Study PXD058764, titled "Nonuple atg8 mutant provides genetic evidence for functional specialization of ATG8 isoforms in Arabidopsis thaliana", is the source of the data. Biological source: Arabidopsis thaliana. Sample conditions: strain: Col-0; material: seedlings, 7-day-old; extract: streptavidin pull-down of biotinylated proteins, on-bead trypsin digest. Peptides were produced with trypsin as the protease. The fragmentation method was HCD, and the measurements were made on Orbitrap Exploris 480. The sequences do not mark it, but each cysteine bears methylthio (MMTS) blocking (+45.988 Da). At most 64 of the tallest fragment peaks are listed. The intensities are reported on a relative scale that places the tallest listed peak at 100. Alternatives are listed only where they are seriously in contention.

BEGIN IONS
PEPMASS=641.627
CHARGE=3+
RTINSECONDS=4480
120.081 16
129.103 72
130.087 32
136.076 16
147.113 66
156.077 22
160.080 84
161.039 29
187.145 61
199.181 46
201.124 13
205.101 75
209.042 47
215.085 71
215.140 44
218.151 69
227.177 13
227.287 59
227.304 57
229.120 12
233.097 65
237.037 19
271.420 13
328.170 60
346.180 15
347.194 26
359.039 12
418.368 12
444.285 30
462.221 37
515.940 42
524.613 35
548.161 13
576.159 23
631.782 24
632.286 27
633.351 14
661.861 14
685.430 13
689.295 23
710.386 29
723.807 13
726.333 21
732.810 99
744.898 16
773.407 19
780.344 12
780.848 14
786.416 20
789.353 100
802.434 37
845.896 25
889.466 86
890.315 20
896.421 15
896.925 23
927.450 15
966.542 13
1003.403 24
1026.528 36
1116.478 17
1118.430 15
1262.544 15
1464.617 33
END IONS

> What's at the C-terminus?
Lysine, symbol K.

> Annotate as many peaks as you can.
129.10 y1-H2O, 130.09 y1-NH3, 147.11 y1, 187.15 int(TI-CO), 199.18 int(II-CO), 201.12 y2-NH3, 205.10 a2, 209.04 int(SC-CO), 215.09 b2-H2O, 215.14 int(TI), 218.15 y2, 227.18 int(II), 229.12 int(ID), 233.10 b2, 237.04 int(SC), 328.17 b3-H2O, 346.18 b3, 347.19 y3, 462.22 y4, 631.78 y12(2+), 632.29 y12(2+)+i, 689.30 y13(2+), 723.81 y14-H2O(2+), 732.81 y14(2+), 780.34 y15-H2O(2+), 780.85 y15-H2O(2+)+i, 789.35 y15(2+), 802.43 y8, 845.90 y16(2+), 889.47 y9, 896.42 y17(2+), 896.93 y17(2+)+i, 1026.53 y10, 1464.62 y14

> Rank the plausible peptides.
MTIISDSCHSGGLIDEAK
Conf.: firm, 99%